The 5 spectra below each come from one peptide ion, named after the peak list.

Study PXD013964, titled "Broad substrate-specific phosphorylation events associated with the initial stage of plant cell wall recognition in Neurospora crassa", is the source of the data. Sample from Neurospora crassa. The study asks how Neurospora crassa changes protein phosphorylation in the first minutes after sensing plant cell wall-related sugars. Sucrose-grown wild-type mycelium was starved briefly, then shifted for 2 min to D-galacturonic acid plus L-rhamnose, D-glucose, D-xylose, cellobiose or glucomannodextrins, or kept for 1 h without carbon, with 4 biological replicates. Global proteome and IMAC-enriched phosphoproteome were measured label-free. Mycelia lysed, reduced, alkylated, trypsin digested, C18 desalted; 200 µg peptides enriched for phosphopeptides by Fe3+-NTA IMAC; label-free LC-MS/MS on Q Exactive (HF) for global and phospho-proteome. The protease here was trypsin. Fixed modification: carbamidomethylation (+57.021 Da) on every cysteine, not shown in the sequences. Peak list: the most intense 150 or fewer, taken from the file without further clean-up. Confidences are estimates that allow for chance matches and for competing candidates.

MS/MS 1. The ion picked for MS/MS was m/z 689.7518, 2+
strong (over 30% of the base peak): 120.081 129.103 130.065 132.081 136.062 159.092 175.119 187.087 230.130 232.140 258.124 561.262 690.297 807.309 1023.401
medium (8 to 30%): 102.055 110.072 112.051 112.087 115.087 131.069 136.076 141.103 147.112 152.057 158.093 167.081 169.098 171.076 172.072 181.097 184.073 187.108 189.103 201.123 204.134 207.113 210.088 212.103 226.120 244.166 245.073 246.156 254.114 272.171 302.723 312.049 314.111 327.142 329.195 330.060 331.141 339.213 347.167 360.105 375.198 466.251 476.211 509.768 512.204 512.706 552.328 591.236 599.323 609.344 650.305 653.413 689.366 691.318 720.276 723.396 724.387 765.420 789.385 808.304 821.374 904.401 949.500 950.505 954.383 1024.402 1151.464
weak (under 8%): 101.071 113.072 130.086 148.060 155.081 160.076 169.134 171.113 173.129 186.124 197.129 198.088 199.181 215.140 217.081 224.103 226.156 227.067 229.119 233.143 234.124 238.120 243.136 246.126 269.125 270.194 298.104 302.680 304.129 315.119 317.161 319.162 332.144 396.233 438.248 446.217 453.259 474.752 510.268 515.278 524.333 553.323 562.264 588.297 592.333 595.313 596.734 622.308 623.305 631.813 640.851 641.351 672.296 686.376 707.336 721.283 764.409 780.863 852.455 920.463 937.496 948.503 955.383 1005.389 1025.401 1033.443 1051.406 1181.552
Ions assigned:
- y1+, 175.119
- y2+, 232.140
- y3+, 347.167
- y4+, 476.211
- y5+, 591.236
- y6+, 720.276
- y7+, 807.309
- y8+, 954.383
- b2+, 258.124
- y1-NH3+, 158.093
- y9-H3PO4+, 1023.401
- y9-H3PO4++, 512.204
- b3-H3PO4+, 327.142
- a2+, 230.130
- DED internal, 360.105
- immonium E, 102.055
- immonium R-NH3, 112.087
- immonium F, 120.081
- immonium W, 159.092
- y2+ isotope, 233.143
- y9-H3PO4++ isotope, 512.706
- y6+ isotope, 721.283
- y8+ isotope, 955.383
- y9-H3PO4+ isotope, 1024.402
- y9-H3PO4+ 2nd isotope, 1025.401
Peptide matches:
1) AWS[Phospho]FSEDEDGR: confident
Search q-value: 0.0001; Residues whose order the peaks leave open: A1-W2

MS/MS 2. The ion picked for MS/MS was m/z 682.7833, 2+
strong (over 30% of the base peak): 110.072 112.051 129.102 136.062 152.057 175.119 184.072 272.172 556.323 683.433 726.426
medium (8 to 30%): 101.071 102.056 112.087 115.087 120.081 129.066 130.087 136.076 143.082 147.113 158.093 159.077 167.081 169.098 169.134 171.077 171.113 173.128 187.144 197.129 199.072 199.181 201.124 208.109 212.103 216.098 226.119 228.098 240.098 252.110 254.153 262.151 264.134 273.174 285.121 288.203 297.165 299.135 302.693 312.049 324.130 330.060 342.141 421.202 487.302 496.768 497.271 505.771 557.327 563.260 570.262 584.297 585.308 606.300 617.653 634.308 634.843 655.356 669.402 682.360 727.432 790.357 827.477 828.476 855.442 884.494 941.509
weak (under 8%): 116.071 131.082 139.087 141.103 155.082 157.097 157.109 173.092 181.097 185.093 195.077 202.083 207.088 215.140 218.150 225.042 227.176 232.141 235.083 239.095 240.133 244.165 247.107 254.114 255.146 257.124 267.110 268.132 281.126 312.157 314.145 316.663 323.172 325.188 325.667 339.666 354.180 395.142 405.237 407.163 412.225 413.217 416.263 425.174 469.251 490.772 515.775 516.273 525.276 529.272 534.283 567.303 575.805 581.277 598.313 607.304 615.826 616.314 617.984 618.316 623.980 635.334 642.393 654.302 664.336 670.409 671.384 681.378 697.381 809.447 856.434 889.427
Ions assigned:
- y1+, 175.119
- y2+, 288.203
- y3+, 416.263
- y4+, 487.302
- y5+, 654.302
- b2+, 159.077
- y1-H2O+, 157.109
- y1-NH3+, 158.093
- y5-H3PO4+, 556.323
- y6-H3PO4+, 669.402
- y7-H3PO4+, 726.426
- y8-H3PO4+, 827.477
- y9-H3PO4+, 884.494
- y10-H3PO4+, 941.509
- b3-H3PO4+, 228.098
- b4-H3PO4+, 285.121
- b5-H3PO4+, 342.141
- a2+, 131.082
- GGT internal, 216.098
- immonium Q, 101.071
- immonium R-NH3, 112.087
- y5-H3PO4+ isotope, 557.327
- y6-H3PO4+ isotope, 670.409
- y7-H3PO4+ isotope, 727.432
- y8-H3PO4+ isotope, 828.476
Peptide matches:
1) TGS[Phospho]GGTGIS[Phospho]AQLR: fairly confident
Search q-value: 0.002; Residues whose order the peaks leave open: T1-G2, S3-I8

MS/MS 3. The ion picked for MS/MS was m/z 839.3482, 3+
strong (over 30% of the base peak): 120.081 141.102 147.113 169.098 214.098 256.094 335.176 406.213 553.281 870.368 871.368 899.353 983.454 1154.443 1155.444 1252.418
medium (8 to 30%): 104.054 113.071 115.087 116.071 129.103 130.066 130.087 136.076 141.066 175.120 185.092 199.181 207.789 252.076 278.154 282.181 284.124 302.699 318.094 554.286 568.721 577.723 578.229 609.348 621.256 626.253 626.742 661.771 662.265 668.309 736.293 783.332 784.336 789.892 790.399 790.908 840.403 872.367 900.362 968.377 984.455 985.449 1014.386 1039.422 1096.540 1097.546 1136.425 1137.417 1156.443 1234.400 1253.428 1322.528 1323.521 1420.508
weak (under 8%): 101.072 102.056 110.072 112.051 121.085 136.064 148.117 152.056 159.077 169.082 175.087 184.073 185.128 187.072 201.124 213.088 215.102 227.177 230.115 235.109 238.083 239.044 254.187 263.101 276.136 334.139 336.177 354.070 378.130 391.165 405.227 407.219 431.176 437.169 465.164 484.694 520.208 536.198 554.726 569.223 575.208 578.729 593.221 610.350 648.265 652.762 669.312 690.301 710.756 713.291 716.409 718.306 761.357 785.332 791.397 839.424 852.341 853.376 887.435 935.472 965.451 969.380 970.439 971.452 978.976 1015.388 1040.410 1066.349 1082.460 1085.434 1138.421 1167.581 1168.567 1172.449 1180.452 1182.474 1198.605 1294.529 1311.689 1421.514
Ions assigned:
- y1+, 147.113
- y2+, 278.154
- y3+, 335.176
- y4+, 406.213
- y5+, 553.281
- y6+, 668.309
- y7+, 783.332
- y8+, 870.368
- y9+, 983.454
- y10+, 1096.540
- y11+, 1167.581
- b2+, 239.044
- b3+, 354.070
- b8+, 1066.349
- b10+, 1252.418
- b12+, 1420.508
- b12++, 710.756
- y1-H2O+, 129.103
- y1-NH3+, 130.087
- y9-H2O+, 965.451
- b2-H3PO4+, 141.066
- b3-H3PO4+, 256.094
- b8-H3PO4+, 968.377
- b8-H3PO4++, 484.694
- b9-H3PO4+, 1039.422
- b9-H3PO4++, 520.208
- b10-H3PO4+, 1154.443
- b10-H2O+, 1234.400
- b10-H3PO4++, 577.723
- b11-H3PO4++, 626.253
- b12-H3PO4+, 1322.528
- b12-H3PO4++, 661.771
- b13-H3PO4++, 718.306
- PA-CO internal, 141.102
- AD-CO internal, 159.077
- PA internal, 169.098
- DP-CO internal, 185.092
- AI internal, 185.128
- AD internal, 187.072
- IL-CO internal, 199.181
- LS internal, 201.124
- DP internal, 213.088
- IL internal, 227.177
- DF-CO internal, 235.109
- DF internal, 263.101
- FAG internal, 276.136
- PAI internal, 282.181
- ADP internal, 284.124
- SDD internal, 318.094
- DFA internal, 334.139
- DDF internal, 378.130
- DFAG internal, 391.165
- LSDD internal, 431.176
- ADYD internal, 465.164
- immonium M, 104.054
- immonium F, 120.081
- immonium Y, 136.076
- immonium F isotope, 121.085
- y1+ isotope, 148.117
- y3+ isotope, 336.177
- y4+ isotope, 407.219
- y5+ isotope, 554.286
- b10-H3PO4++ isotope, 578.229
- b10-H3PO4++ 2nd isotope, 578.729
- y6+ isotope, 669.312
- y7+ isotope, 784.336
- y8+ isotope, 871.368
- y8+ 2nd isotope, 872.367
- b8-H3PO4+ isotope, 969.380
- y9+ isotope, 984.455
- y10+ isotope, 1097.546
- b10-H3PO4+ isotope, 1155.444
- b10-H3PO4+ 2nd isotope, 1156.443
- b10+ isotope, 1253.428
- b12-H3PO4+ isotope, 1323.521
- b12+ isotope, 1421.514
Peptide matches:
1) S[Phospho]ADYDRYDADPAILSDDFAGMK: confident
Residues whose order the peaks leave open: S1-A2, Y4-D8, A9-D10

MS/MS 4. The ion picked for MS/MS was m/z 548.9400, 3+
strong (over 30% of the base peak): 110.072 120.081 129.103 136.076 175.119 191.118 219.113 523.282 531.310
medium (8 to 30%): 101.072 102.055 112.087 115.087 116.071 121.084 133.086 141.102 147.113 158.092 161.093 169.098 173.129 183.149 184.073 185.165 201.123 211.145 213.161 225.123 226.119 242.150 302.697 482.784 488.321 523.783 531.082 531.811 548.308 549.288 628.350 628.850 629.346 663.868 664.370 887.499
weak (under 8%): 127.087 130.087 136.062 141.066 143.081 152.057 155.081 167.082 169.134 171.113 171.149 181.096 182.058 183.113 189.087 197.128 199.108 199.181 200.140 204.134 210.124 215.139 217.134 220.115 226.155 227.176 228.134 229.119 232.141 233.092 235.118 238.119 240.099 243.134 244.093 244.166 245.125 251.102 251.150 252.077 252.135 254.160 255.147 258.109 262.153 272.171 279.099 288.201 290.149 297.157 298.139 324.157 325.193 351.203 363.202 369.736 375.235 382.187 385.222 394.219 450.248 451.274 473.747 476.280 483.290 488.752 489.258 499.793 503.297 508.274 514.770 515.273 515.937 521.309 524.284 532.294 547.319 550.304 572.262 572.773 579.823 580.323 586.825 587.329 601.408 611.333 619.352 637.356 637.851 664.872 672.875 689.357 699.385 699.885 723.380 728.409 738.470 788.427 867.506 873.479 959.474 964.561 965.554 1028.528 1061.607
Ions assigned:
- y1+, 175.119
- y2+, 288.201
- y3+, 375.235
- y4+, 488.321
- y5+, 601.408
- y6+, 738.470
- y6++, 369.736
- y7+, 867.506
- y8+, 964.561
- y8++, 482.784
- y9+, 1061.607
- y9++, 531.310
- b2+, 189.087
- y1-NH3+, 158.092
- y10-H2O++, 586.825
- y13-H3PO4++, 723.380
- b3-H3PO4+, 258.109
- a2+, 161.093
- immonium E, 102.055
- immonium H, 110.072
- immonium R-NH3, 112.087
- y8++ isotope, 483.290
- y9++ isotope, 531.811
- y10-H2O++ isotope, 587.329
Peptide matches:
1) TSS[Phospho]VEPPEHIISLR: fairly confident
2) TS[Phospho]SVEPPEHIISLR: doubtful
The peaks do not settle the modification site.
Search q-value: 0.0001; Residues whose order the peaks leave open: T1-S2, S3-E5

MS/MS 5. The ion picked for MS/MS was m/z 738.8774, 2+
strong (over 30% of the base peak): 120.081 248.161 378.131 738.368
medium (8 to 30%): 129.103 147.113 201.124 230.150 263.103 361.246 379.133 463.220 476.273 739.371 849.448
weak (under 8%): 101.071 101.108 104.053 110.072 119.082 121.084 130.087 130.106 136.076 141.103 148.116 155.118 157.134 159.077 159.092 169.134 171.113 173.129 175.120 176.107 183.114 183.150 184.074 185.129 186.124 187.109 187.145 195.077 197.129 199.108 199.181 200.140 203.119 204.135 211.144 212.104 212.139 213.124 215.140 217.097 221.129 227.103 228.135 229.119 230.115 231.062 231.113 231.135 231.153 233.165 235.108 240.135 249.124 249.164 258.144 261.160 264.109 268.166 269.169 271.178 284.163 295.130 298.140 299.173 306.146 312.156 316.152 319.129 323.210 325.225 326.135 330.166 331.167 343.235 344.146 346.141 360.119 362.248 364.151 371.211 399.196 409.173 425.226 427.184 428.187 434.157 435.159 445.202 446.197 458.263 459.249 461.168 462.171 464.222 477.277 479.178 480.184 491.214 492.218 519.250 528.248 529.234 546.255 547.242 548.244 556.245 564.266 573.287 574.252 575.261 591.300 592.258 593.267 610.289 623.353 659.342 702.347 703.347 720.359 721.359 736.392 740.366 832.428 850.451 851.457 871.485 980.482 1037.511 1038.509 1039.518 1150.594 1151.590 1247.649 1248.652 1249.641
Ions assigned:
- y1+, 175.120
- y5+, 623.353
- y7+, 849.448
- y7++, 425.226
- y8+, 980.482
- y9+, 1037.511
- y10+, 1150.594
- y11+, 1247.649
- b2+, 230.115
- y2-NH3+, 271.178
- y7-NH3+, 832.428
- b2-H2O+, 212.104
- a3+, 299.173
- immonium Q, 101.071
- immonium M, 104.053
- immonium F, 120.081
- immonium F isotope, 121.084
- y7+ isotope, 850.451
- y7+ 2nd isotope, 851.457
- y9+ isotope, 1038.509
- y9+ 2nd isotope, 1039.518
- y10+ isotope, 1151.590
- y11+ isotope, 1248.652
Peptide matches:
1) TQPLGMPESFTLR: fairly confident
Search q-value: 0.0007; Residues whose order the peaks leave open: T1-Q2, P7-E8, S9-L12